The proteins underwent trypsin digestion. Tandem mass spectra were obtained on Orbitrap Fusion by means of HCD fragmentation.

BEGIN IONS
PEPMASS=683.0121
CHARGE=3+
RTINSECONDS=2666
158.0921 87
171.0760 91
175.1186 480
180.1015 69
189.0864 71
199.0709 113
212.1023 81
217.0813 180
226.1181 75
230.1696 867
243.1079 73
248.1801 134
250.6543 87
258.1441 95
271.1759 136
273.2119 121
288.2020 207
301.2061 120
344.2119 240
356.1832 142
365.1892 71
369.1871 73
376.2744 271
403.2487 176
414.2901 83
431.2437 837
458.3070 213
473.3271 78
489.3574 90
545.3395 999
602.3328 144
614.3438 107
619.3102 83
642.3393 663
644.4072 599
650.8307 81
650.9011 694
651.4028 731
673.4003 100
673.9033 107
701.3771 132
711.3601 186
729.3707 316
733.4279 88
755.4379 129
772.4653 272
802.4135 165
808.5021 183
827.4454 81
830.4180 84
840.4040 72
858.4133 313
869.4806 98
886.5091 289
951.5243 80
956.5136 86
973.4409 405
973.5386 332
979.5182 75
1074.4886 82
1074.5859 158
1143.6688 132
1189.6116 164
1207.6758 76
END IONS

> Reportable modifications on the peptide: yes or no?
Yes, the peptide has a TMT 6/10/11-plex tag on the N-terminus.

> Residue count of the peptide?
17 amino acid residues.

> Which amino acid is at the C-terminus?
The residue is arginine (R).

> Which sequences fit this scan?
* [TMT6plex]-NSPNSEDTSNQVSGILR: very high

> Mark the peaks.
175.1186 (y1); 288.2020 (y2); 458.3070 (y4); 545.3395 (y5); 644.4072 (y6); 772.4653 (y7); 886.5091 (y8); 973.5386 (y9); 1074.5859 (y10); 1189.6116 (y11); 344.2119 (b1); 431.2437 (b2); 642.3393 (b4); 729.3707 (b5); 858.4133 (b6); 973.4409 (b7); 1074.4886 (b8); 158.0921 (y1-NH3); 271.1759 (y2-NH3); 755.4379 (y7-NH3); 869.4806 (y8-NH3); 956.5136 (y9-NH3); 650.8307 (y12-H2O^2); 711.3601 (b5-H2O); 840.4040 (b6-H2O); 403.2487 (a2); 614.3438 (a4); 701.3771 (a5); 830.4180 (a6); 171.0760 (internal TS-H2O); 189.0864 (internal TS); 199.0709 (internal SE-H2O); 212.1023 (internal PN); 217.0813 (internal SE); 243.1079 (internal NQ); 258.1441 (internal SGI); 230.1696 (cleaved tag)

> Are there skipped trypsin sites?
None.

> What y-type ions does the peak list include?
y1, y2, y4, y5, y6, y7, y8, y9, y10 and y11.

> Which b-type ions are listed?
b1, b2, b4, b5, b6, b7 and b8.

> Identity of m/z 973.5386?
The peak at m/z 973.5386 belongs to y9, i.e. the last 9 residues (SNQVSGILR), charge 1+.